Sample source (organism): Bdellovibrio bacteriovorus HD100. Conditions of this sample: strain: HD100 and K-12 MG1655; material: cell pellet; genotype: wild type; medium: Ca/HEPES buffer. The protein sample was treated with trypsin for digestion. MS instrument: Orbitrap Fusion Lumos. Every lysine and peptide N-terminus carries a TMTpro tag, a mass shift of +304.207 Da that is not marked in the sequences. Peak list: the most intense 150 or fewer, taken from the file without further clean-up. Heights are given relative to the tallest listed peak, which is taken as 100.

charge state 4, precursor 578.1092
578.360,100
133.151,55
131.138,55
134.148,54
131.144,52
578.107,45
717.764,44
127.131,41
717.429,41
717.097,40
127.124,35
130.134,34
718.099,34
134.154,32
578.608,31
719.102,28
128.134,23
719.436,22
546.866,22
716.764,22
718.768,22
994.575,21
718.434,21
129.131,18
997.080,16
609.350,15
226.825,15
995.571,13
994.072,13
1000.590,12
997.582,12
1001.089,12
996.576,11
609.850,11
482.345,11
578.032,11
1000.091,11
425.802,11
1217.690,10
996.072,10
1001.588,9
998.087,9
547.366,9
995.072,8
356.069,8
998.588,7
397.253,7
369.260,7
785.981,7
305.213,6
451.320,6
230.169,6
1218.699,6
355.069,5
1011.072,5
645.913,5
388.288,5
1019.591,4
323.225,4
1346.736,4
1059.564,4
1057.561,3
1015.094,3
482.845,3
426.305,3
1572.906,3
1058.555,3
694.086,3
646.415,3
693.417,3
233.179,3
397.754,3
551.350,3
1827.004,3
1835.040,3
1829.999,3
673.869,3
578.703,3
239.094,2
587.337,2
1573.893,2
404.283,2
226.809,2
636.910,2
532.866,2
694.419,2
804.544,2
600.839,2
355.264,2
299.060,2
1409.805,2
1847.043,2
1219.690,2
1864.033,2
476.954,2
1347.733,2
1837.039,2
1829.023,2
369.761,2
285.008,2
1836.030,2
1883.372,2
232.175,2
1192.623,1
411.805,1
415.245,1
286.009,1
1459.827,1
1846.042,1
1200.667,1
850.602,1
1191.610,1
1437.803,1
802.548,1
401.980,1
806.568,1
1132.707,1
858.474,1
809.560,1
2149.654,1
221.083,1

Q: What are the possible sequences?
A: KLIEPTPEWKR
Assignment confidence: very high
Other possibilities: -

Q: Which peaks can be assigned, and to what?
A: 127.12 (reporter) | 127.13 (reporter) | 128.13 (reporter) | 129.13 (reporter) | 130.13 (reporter) | 131.14 (reporter) | 131.14 (reporter) | 133.15 (reporter) | 134.15 (reporter) | 134.15 (reporter) | 305.21 (whole tag) | 369.26 (b1(2+)) | 369.76 (b1(2+) isotope) | 397.25 (y3(2+)) | 397.75 (y3(2+) isotope) | 425.80 (b2(2+)) | 426.31 (b2(2+) isotope) | 482.35 (b3(2+)) | 482.85 (b3(2+) isotope) | 546.87 (b4(2+)) | 547.37 (b4(2+) isotope) | 578.11 (precursor(4+)) | 578.36 (precursor(4+) isotope) | 578.61 (precursor(4+) 2nd isotope) | 600.84 (y7-NH3(2+)) | 609.35 (y7(2+)) | 609.85 (y7(2+) isotope) | 636.91 (b6-H2O(2+)) | 645.91 (b6(2+)) | 646.42 (b6(2+) isotope) | 673.87 (y8(2+)) | 850.60 (b2) | 1019.59 (y5) | 1200.67 (y7-NH3) | 1217.69 (y7) | 1218.70 (y7 isotope) | 1346.74 (y8) | 1347.73 (y8 isotope) | 1459.83 (y9) | 1572.91 (y10)

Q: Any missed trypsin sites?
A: Number missed: 2, directly after K1 and K10.